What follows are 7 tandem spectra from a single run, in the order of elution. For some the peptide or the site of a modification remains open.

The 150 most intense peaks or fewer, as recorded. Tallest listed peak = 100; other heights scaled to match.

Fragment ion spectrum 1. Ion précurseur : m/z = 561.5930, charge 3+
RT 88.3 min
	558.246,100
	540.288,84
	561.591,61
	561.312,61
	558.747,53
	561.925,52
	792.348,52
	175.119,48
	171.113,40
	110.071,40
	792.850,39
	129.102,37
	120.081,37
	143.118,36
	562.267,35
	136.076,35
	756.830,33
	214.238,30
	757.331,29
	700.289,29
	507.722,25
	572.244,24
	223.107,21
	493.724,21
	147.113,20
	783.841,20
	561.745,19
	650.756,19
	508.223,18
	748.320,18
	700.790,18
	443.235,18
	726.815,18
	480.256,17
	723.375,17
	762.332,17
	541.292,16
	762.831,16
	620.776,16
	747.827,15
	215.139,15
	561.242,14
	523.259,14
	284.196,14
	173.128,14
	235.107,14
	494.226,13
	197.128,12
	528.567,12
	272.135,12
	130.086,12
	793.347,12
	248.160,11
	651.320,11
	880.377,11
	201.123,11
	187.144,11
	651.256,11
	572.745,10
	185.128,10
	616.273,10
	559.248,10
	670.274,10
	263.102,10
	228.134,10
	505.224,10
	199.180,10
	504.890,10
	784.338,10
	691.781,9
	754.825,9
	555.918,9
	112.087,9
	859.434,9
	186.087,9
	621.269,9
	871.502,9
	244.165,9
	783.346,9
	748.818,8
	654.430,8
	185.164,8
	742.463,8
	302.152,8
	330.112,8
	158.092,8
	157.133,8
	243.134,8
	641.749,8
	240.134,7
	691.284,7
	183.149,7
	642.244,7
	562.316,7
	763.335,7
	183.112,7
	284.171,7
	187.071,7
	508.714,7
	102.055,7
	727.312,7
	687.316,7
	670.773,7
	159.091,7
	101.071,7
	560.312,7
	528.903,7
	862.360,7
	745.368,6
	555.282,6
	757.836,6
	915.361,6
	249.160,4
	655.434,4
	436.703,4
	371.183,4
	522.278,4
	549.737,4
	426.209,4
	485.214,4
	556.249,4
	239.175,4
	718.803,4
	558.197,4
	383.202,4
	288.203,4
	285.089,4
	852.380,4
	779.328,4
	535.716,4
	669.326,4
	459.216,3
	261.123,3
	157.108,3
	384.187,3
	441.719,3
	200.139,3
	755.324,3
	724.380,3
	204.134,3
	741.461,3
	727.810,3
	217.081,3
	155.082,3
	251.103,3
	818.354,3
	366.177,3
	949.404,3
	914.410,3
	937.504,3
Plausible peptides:
* VALVYGQMNEPPGNR and a calcium ion in place of two protons (+37.947 Da), position not fixed by the fragments (90%)
What each peak is:
175.119 y1
443.235 y4
540.288 y5
650.756 y11^2
700.289 y12^2
756.830 y13^2
504.890 y13^3
792.348 y14^2
528.567 y14^3
171.113 b2
284.196 b3
157.108 y1-18
158.092 y1-17
272.135 y2-17
426.209 y4-17
523.259 y5-17
641.749 y11-18^2
691.284 y12-18^2
691.781 y12-17^2
747.827 y13-18^2
748.320 y13-17^2
783.346 y14-18^2
783.841 y14-17^2
143.118 a2
555.918 parent-17^3
561.591 parent^3
366.177 PPGN internal
101.071 imm(Q)
112.087 imm(R-17)
136.076 imm(Y)
505.224 y13^3+i
528.903 y14^3+i
541.292 y5+i
556.249 parent-17^3+i
561.925 parent^3+i
651.256 y11^2+i
700.790 y12^2+i
748.818 y13-17^2+i
757.331 y13^2+i
757.836 y13^2+2i
784.338 y14-17^2+i
792.850 y14^2+i
793.347 y14^2+2i

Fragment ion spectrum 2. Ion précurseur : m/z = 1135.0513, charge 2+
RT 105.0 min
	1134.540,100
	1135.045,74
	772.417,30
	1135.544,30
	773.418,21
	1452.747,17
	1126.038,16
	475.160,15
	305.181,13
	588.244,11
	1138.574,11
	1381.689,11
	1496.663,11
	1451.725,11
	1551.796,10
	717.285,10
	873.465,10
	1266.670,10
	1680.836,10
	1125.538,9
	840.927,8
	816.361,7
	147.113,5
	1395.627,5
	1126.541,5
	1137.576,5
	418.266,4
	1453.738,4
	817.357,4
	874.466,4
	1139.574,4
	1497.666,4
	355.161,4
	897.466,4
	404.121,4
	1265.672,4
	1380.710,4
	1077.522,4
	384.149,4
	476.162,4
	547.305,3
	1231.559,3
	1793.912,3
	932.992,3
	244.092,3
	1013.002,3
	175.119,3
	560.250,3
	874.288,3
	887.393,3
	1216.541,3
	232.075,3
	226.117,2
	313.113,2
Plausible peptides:
* N[+0.9840]GAC[+57.0215]AIEVADKTYTPQEISAK picked at isotope +2 (90%)
Theoretical neutral mass: 2266.0787 Da
Intensity explained: 44%
What each peak is:
147.113 y1
305.181 y3
418.266 y4
547.305 y5
772.417 y7
873.465 y8
1137.576 y10
1265.672 y11
1380.710 y12
1451.725 y13
244.092 b3
404.121 b4
475.160 b5
588.244 b6
717.285 b7
816.361 b8
887.393 b9
1231.559 b12
560.250 a6
1125.538 parent-17^2
226.117 PQ internal
232.075 AC[+57.0215] internal
355.161 PQE internal
476.162 b5+i
773.418 y7+i
817.357 b8+i
874.466 y8+i
1126.038 parent-17^2+i
1126.541 parent-17^2+2i
1138.574 y10+i
1139.574 y10+2i
1266.670 y11+i

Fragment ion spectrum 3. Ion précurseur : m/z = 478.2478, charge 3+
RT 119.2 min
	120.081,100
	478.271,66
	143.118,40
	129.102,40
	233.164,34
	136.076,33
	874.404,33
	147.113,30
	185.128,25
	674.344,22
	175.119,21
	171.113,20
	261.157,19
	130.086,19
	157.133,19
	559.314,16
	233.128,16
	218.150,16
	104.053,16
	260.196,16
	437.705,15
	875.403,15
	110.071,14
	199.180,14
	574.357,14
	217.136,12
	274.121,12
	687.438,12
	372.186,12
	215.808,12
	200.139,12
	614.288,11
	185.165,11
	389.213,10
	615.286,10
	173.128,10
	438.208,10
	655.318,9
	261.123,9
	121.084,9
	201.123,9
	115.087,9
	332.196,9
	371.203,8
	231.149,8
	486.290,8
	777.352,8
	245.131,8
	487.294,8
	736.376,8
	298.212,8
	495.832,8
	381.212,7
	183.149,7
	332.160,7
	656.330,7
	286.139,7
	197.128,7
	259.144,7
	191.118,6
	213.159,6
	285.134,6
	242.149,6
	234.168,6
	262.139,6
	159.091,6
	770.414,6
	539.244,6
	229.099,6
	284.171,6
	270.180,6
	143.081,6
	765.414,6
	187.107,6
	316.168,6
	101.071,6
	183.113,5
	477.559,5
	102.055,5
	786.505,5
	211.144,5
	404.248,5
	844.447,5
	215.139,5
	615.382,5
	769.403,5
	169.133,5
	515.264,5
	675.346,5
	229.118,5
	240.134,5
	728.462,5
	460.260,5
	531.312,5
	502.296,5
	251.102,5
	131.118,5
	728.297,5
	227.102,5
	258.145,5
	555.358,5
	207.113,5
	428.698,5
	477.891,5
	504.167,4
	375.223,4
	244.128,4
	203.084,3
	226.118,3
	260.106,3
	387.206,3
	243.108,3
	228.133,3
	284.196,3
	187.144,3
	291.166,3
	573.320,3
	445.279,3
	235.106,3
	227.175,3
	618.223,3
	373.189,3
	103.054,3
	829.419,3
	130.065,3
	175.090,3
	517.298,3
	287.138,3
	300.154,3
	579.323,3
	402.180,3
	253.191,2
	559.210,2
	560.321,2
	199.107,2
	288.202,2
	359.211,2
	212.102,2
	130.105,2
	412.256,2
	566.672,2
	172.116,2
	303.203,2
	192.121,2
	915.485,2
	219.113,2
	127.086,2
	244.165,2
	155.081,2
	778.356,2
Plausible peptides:
* AAMLMAGLDGIQNK (99%)
Theoretical neutral mass: 1431.7214 Da
Error: +0.1 ppm
Intensity explained: 25%
Termini: one end was not made by the enzyme
What each peak is:
147.113 y1
261.157 y2
389.213 y3
502.296 y4
559.314 y5
674.344 y6
844.447 y8
915.485 y9
143.081 b2
274.121 b3
387.206 b4
874.404 b9
129.102 y1-18
130.086 y1-17
244.128 y2-17
371.203 y3-18
372.186 y3-17
656.330 y6-18
115.087 a2
359.211 a4
242.149 AGL internal
260.106 MAG internal
286.139 GLD internal
316.168 AML internal
373.189 LMAG internal
101.071 imm(Q)
104.053 imm(M)
130.105 y1-18+i
560.321 y5+i
675.346 y6+i
875.403 b9+i

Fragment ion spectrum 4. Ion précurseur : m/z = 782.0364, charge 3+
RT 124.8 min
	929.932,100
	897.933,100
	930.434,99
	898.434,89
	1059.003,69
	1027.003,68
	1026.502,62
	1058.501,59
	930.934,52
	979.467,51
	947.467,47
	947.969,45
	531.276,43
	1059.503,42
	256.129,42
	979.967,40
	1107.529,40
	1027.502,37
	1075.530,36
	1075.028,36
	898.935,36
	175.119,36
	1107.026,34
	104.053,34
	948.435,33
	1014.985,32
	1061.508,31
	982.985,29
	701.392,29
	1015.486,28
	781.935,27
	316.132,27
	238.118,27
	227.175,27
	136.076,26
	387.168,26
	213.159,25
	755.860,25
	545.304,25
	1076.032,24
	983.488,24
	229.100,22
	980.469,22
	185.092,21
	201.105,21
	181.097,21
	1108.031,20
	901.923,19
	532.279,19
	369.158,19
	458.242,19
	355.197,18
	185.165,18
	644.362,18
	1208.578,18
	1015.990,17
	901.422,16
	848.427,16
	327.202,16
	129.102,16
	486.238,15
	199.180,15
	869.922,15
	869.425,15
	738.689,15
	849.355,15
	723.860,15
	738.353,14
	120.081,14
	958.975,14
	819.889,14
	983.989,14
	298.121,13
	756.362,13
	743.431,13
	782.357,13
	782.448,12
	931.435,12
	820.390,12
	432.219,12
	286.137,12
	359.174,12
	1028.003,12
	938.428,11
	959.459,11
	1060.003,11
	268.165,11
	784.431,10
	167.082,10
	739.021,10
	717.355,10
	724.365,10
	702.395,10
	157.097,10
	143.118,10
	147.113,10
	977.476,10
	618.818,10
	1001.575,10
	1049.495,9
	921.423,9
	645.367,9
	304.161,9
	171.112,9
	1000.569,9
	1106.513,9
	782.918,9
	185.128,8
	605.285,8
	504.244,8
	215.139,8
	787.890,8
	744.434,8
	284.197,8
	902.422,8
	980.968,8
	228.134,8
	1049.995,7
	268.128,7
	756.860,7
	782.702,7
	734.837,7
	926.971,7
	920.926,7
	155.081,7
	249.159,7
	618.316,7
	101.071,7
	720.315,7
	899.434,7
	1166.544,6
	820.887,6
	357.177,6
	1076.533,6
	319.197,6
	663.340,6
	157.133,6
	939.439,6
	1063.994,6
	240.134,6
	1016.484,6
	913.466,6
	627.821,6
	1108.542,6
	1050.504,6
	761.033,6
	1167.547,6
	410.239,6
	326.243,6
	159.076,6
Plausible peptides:
* MPSAVGYQPTLAEEM[+15.9949]GVLQER with a sodium ion in place of a proton (+21.982 Da); the site is not settled (90%)
What each peak is:
175.119 y1
304.161 y2
432.219 y3
545.304 y4
701.392 y6
848.427 y7
977.476 y8
755.860 y13^2
819.889 y14^2
901.422 y15^2
929.932 y16^2
979.467 y17^2
1014.985 y18^2
1058.501 y19^2
1107.026 y20^2
738.353 y20^3
229.100 b2
316.132 b3
387.168 b4
486.238 b5
784.431 y7-64
913.466 y8-64
959.459 y8-18
723.860 y13-64^2
787.890 y14-64^2
869.425 y15-64^2
897.933 y16-64^2
920.926 y16-18^2
921.423 y16-17^2
947.467 y17-64^2
982.985 y18-64^2
1026.502 y19-64^2
1049.495 y19-18^2
1075.028 y20-64^2
298.121 b3-18
369.158 b4-18
201.105 a2
359.174 a4
458.242 a5
228.134 AVG internal
238.118 PSA-18 internal
256.129 PSA internal
355.197 PSAV internal
101.071 imm(Q)
104.053 imm(M)
136.076 imm(Y)
702.395 y6+i
724.365 y13-64^2+i
738.689 y20^3+i
739.021 y20^3+2i
756.362 y13^2+i
756.860 y13^2+2i
820.390 y14^2+i
820.887 y14^2+2i
869.922 y15-64^2+i
898.434 y16-64^2+i
898.935 y16-64^2+2i
899.434 y16-64^2+3i
901.923 y15^2+i
902.422 y15^2+2i
930.434 y16^2+i
930.934 y16^2+2i
931.435 y16^2+3i
947.969 y17-64^2+i
979.967 y17^2+i
980.469 y17^2+2i
980.968 y17^2+3i
983.488 y18-64^2+i
983.989 y18-64^2+2i
1015.486 y18^2+i
1015.990 y18^2+2i
1016.484 y18^2+3i
1027.003 y19-64^2+i
1027.502 y19-64^2+2i
1028.003 y19-64^2+3i
1049.995 y19-18^2+i
1050.504 y19-18^2+2i
1059.003 y19^2+i
1059.503 y19^2+2i
1060.003 y19^2+3i
1075.530 y20-64^2+i
1076.032 y20-64^2+2i
1076.533 y20-64^2+3i
1107.529 y20^2+i
1108.031 y20^2+2i
1108.542 y20^2+3i

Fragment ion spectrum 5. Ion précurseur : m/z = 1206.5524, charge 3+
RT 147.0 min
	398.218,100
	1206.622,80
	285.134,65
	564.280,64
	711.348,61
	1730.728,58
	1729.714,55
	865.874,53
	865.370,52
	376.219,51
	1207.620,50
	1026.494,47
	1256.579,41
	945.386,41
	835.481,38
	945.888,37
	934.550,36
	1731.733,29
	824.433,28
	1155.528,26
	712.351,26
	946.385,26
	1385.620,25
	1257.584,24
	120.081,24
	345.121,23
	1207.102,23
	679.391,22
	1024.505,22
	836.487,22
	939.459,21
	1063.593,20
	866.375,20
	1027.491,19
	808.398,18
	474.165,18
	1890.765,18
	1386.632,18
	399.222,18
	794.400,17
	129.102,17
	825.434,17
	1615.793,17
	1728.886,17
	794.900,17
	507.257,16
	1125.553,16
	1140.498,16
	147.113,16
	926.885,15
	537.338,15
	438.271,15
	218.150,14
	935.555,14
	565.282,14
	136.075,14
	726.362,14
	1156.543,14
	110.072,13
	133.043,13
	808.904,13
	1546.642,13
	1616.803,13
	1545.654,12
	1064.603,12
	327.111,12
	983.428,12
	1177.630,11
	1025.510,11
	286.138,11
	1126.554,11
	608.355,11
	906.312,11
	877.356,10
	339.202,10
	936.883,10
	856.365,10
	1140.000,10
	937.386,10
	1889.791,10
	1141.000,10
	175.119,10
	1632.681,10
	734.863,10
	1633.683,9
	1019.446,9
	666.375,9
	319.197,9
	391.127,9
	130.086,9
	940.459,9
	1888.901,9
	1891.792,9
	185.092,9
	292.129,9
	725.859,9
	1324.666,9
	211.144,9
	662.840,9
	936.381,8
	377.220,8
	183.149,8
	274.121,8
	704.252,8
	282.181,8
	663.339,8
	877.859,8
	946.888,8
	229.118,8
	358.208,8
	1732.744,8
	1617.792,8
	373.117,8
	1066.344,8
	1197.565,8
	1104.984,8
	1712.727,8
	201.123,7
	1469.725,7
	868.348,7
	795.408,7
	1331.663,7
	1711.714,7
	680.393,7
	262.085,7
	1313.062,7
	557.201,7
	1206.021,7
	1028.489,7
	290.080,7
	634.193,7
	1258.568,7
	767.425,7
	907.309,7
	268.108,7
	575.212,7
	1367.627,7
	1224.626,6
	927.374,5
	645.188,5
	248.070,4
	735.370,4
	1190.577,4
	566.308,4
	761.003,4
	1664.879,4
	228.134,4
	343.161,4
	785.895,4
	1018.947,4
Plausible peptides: none found

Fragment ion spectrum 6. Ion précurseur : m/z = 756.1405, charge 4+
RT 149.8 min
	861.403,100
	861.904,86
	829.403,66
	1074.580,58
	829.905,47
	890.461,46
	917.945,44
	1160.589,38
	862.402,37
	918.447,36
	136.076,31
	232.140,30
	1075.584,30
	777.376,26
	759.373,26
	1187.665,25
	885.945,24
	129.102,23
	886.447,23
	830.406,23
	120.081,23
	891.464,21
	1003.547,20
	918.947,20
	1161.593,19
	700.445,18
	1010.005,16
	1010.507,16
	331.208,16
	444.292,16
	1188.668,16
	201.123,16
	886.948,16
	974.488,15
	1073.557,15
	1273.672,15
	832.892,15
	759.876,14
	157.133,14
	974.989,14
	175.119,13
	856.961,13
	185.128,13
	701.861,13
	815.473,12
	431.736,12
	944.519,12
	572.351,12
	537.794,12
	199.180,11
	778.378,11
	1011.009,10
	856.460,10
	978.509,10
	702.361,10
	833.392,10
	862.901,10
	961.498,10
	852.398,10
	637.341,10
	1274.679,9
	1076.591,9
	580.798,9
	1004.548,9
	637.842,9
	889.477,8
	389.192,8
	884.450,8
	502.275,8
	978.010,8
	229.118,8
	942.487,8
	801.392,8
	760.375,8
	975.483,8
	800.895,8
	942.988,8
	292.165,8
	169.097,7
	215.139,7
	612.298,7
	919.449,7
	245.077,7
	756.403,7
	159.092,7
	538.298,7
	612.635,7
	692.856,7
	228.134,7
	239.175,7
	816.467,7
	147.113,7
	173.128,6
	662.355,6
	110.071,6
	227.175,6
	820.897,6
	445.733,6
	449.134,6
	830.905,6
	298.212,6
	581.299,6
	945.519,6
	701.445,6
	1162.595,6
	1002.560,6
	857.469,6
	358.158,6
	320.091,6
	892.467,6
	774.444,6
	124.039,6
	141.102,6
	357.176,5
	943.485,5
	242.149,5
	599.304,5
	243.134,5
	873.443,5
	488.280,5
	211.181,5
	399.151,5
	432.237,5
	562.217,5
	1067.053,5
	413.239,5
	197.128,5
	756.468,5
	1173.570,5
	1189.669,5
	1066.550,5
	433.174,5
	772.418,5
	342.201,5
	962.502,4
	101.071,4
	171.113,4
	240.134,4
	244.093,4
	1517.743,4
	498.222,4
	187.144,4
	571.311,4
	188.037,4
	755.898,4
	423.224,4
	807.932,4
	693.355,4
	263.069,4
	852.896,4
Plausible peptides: no reliable match

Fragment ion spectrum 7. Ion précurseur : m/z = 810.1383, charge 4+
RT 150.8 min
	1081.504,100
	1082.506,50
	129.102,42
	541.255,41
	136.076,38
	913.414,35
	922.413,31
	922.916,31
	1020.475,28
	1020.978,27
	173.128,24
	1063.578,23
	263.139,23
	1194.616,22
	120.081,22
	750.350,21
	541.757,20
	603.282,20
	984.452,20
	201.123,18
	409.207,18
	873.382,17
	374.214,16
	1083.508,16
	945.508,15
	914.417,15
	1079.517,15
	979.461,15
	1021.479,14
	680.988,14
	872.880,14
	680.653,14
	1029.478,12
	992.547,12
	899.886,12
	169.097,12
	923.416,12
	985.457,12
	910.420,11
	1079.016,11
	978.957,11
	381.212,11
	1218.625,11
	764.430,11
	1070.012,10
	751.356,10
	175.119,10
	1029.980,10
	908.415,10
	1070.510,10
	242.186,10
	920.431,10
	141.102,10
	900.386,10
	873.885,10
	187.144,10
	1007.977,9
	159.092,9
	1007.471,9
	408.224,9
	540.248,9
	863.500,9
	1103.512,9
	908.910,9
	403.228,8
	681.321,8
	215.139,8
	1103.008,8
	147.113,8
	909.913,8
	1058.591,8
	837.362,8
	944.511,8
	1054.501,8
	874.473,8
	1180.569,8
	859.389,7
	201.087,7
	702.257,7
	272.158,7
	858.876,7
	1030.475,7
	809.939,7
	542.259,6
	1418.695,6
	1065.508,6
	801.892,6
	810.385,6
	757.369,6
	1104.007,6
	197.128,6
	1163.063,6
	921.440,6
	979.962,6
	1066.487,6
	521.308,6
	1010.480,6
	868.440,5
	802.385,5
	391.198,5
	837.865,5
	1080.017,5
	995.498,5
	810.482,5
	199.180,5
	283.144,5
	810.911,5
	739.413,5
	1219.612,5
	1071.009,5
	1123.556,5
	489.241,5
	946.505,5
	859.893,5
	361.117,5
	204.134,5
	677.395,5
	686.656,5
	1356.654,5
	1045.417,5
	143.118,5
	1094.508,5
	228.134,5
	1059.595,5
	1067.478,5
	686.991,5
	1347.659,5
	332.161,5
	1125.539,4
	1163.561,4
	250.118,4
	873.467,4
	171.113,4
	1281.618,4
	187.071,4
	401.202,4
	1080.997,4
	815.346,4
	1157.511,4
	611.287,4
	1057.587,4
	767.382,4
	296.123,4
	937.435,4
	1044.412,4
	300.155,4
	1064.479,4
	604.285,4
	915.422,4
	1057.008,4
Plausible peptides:
* LKEDAEAYLGETVTDAVITVPAYFNDAQR with a potassium ion in place of a proton (+37.956 Da); the site is not settled (90%)
What each peak is:
175.119 y1
374.214 y3
489.241 y4
603.282 y5
750.350 y6
913.414 y7
984.452 y8
1081.504 y9
541.255 y9^2
1180.569 y10
1281.618 y11
859.389 y15^2
1103.008 y20^2
242.186 b2
757.369 b7
920.431 b8
837.362 b15^2
872.880 b16^2
922.413 b17^2
978.957 b18^2
1029.478 b19^2
1079.016 b20^2
1163.063 b22^2
1064.479 y9-17
1020.475 b19-18^2
1070.012 b20-18^2
141.102 PA-28 internal
143.118 LG-28 internal
169.097 PA internal
171.113 LG internal
173.128 TV-28 internal
187.071 DA internal
187.144 IT-28 internal
197.128 VP internal
201.087 AE internal
201.123 TV internal
215.139 IT internal
300.155 LGE internal
332.161 PAY internal
401.202 LGET internal
120.081 imm(F)
136.076 imm(Y)
541.757 y9^2+i
542.259 y9^2+2i
604.285 y5+i
751.356 y6+i
837.865 b15^2+i
859.893 y15^2+i
873.382 b16^2+i
873.885 b16^2+2i
914.417 y7+i
915.422 y7+2i
921.440 b8+i
922.916 b17^2+i
923.416 b17^2+2i
979.461 b18^2+i
979.962 b18^2+2i
985.457 y8+i
1020.978 b19-18^2+i
1021.479 b19-18^2+2i
1029.980 b19^2+i
1030.475 b19^2+2i
1070.510 b20-18^2+i
1071.009 b20-18^2+2i
1079.517 b20^2+i
1080.017 b20^2+2i
1082.506 y9+i
1083.508 y9+2i
1103.512 y20^2+i
1104.007 y20^2+2i
1163.561 b22^2+i

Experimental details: Conditions of this sample: organism: microbial mat metagenome (Epsilon- and Gammaproteobacteria); material: filamentous microbial biofilm; setting: shallow-water marine gas vent, about 3 m depth; extract: total protein, Laemmli buffer and urea, in-gel trypsin digest; method: label-free nanoLC-MS/MS, C18, Q Exactive HF, data-dependent acquisition. The enzyme used for digestion was trypsin.